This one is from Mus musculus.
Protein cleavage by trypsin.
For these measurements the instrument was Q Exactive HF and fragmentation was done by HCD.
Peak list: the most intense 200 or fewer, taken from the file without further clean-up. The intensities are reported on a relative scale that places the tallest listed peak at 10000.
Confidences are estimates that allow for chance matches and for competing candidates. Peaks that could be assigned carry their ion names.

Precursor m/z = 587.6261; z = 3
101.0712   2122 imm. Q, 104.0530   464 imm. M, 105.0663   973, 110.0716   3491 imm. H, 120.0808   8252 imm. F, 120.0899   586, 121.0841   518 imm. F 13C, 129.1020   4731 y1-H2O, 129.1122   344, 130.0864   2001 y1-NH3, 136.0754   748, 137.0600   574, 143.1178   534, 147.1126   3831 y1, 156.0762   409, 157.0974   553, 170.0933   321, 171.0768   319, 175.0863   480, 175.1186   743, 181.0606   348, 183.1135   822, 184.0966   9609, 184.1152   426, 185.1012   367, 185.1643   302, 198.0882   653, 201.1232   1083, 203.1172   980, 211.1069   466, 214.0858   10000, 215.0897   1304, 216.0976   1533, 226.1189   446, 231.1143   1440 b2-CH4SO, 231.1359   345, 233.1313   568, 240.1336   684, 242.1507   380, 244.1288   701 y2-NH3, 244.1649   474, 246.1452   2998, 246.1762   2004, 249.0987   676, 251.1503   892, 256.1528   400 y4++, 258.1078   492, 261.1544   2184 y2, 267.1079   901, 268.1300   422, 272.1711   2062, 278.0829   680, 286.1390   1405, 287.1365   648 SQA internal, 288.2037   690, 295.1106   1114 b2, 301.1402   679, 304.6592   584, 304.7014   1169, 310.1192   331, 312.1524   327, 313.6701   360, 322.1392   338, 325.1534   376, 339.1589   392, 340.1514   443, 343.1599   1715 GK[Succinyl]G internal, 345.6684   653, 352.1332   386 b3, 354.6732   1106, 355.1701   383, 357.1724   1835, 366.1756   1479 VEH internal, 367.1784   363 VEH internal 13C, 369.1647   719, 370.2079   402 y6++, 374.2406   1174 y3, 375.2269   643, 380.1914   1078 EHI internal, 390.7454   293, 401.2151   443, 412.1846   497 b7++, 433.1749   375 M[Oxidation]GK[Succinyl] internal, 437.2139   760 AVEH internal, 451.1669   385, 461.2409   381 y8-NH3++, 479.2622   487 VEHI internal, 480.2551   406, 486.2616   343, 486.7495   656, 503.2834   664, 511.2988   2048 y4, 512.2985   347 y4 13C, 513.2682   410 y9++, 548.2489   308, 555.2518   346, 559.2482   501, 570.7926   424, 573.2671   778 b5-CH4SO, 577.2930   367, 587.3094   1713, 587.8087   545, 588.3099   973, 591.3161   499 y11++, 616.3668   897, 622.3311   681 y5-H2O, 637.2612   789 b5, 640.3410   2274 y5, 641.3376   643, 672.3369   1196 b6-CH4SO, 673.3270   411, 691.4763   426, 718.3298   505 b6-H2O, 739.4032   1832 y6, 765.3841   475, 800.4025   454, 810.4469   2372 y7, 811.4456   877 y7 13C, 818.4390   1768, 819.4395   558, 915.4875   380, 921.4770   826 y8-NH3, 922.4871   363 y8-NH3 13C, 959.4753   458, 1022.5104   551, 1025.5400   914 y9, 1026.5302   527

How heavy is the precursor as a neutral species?
The value is 1759.856 Da, the product of (m/z − 1.00728) and 3.

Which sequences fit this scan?
FM[Oxidation]GK[Succinyl]GVSQAVEHINK (0.99)

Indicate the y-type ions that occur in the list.
y1, y2, y3, y4, y5, y6, y7, y9 and y11.

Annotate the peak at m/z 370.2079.
The peak at m/z 370.2079 is the ion y6++, which here means the last 6 residues (VEHINK), charge 2+.